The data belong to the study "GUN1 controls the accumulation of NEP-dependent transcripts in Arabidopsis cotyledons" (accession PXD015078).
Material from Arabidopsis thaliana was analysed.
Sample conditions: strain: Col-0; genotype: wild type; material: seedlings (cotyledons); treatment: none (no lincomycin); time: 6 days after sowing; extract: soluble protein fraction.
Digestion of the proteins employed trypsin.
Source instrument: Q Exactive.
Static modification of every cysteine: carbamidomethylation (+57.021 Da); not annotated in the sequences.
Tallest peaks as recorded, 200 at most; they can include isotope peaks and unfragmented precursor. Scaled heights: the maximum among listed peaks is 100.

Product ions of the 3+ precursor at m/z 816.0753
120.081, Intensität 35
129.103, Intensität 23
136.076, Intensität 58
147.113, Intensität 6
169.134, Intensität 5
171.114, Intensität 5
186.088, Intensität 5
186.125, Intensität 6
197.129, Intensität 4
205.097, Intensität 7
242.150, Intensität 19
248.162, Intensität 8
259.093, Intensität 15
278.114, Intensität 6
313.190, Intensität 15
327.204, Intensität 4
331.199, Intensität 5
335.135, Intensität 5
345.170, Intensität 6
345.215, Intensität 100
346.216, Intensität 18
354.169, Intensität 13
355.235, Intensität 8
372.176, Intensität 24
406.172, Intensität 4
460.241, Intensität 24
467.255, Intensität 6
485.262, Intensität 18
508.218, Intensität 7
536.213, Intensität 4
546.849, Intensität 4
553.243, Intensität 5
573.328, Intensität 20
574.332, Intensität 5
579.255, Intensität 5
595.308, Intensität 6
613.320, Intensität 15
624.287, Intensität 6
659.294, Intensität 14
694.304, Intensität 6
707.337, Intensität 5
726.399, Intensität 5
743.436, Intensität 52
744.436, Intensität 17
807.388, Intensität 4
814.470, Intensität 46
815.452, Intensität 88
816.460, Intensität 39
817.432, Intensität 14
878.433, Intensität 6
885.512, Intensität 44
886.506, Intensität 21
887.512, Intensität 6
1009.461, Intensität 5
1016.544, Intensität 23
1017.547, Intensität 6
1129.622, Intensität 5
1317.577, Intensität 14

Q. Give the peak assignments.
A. 147.113: y1+, 248.162: y2+, 345.215: y3+, 460.241: y4+, 573.328: y5+, 743.436: y7+, 814.470: y8+, 885.512: y9+, 1016.544: y10+, 1129.622: y11+, 205.097: b2+, 553.243: b5+, 624.287: b6+, 1317.577: b12+, 659.294: b12++, 129.103: y1-H2O+, 327.204: y3-H2O+, 726.399: y7-NH3+, 536.213: b5-NH3+, 171.114: internal GI, 186.088: internal NA, 186.125: internal GK, 242.150: internal AGI, 278.114: internal YN, 313.190: internal AAGI, 335.135: internal GYN, 355.235: internal AGII, 406.172: internal GYNA, 120.081: imm. F, 136.076: imm. Y, 346.216: y3+ isotope, 574.332: y5+ isotope, 744.436: y7+ isotope, 1017.547: y10+ isotope

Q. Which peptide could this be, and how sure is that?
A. FGYNAATGKYEDLMAAGIIDPTK
Match confidence: 99%

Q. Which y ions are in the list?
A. y1, y2, y3, y4, y5, y7, y8, y9, y10 and y11.

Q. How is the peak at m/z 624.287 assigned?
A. The peak at m/z 624.287 comes from b6+, that is, the first 6 residues (FGYNAA), charge 1+.

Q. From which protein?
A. Chaperonin 60 subunit beta 1, chloroplastic (CPN60B1, P21240), residues 533 to 555; it is shared, with other genes numbering 3.